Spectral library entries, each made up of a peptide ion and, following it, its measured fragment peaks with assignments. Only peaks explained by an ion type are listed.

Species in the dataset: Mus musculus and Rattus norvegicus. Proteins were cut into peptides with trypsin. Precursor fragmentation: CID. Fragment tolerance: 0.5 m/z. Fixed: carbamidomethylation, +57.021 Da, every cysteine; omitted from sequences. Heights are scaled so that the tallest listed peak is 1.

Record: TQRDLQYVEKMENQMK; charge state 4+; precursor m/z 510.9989
362.87 : 0.10 (b6-18(2+))
519.39 : 0.08 (y8(2+))
568.93 : 0.40 (y9(2+))
599.12 : 0.10 (y14-18(3+) or y14-17(3+))
604.79 : 0.31 (y14(3+))
614.39 : 0.06 (b5)
647.51 : 0.12 (y15(3+))
649.37 : 0.05 (y5)
650.50 : 1.00 (y10(2+))
705.78 : 0.10 (y11-18(2+) or y11-17(2+))
742.37 : 0.06 (b6)
780.38 : 0.05 (y6)
Probability: 99%